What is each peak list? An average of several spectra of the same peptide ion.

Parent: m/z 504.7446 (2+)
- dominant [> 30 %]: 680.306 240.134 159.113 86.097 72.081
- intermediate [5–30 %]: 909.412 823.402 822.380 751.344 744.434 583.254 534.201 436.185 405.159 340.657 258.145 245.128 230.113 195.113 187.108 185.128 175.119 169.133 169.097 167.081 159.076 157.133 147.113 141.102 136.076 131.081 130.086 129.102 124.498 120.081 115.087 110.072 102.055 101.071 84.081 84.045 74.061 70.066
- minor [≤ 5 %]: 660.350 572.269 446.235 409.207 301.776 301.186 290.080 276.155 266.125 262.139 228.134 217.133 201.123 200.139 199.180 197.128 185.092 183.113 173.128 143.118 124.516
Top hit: VSAAPFC(cam)EK, 0.99
Modified residues: carbamidomethylation on C7; Molecular formula: C44H69N11O14S; Monoisotopic mass: 1007.4746 Da; Protein: Probable fructoselysine utilization operon transcriptional repressor (frlR, P45544); Species: Escherichia coli; Order taken from the database: none
Fragment ions: y1 147.113, y2 276.155, y3 436.185, y4 583.254, y5 680.306, y5++ 340.657, y6 751.344, y7 822.380, y8 909.412, b2 187.108, b3 258.145, y1-H2O 129.102, y1-NH3 130.086, b2-H2O 169.097, b3-H2O 240.134, a2 159.113, int(SA-CO) 131.081, int(SA) 159.076, int(PF-CO) 217.133, int(SAA) 230.113, int(PF) 245.128, int(C(cam)E) 290.080, int(PFC(cam)) 405.159, int(PFC(cam)E) 534.201, immonium P 70.066, immonium V 72.081, immonium E-H2O 84.045, immonium K-NH3 84.081, immonium E 102.055, immonium F 120.081

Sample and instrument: Sampled organism(s): Escherichia coli. Peptide fragmentation: HCD.